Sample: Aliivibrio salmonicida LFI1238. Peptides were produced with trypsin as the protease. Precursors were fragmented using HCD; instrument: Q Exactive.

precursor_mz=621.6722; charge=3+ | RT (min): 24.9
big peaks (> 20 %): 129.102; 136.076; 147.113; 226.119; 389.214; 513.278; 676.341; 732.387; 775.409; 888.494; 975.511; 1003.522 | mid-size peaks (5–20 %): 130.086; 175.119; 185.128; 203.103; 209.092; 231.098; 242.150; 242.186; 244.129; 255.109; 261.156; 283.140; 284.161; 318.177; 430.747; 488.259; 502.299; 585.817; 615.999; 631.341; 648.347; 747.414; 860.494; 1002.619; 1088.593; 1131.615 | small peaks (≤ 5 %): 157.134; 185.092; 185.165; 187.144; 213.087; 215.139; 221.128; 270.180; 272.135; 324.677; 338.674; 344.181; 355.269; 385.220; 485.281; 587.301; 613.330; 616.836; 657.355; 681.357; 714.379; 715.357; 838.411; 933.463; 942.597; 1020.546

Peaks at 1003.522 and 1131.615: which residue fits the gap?
Observed difference: 128.093. Matching residue: lysine (K). Residue mass: 128.095.

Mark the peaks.
mz,ion
147.113,y1 +K
261.156,y2 +N
318.177,y3 +G
389.214,y4 +A
502.299,y5 +I
631.341,y6 +E
732.387,y7 +T
430.747,y8^2 +K
975.511,y9 +D
488.259,y9^2
1088.593,y10 +I
272.135,b2 +DR
385.220,b3 +L
513.278,b4 +Q
676.341,b5 +Y
338.674,b5^2
775.409,b6 +V
888.494,b7 +I
1003.522,b8 +D
1131.615,b9 +K
616.836,b10^2 +T
681.357,b11^2 +E
129.102,y1-H2O
130.086,y1-NH3
244.129,y2-NH3
613.330,y6-H2O
714.379,y7-H2O
715.357,y7-NH3
585.817,y11-NH3^2
255.109,b2-NH3
485.281,a4
648.347,a5
747.414,a6
860.494,a7
615.999,prec-NH3^3
157.134,internal-IA-CO
185.128,internal-IA
203.103,internal-TE-CO
213.087,internal-TE-H2O
231.098,internal-TE
242.150,internal-LQ
344.181,internal-TEI
136.076,imm. Y

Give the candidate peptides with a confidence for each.
DRLQYVIDKTEIAGNK
P(correct): 0.99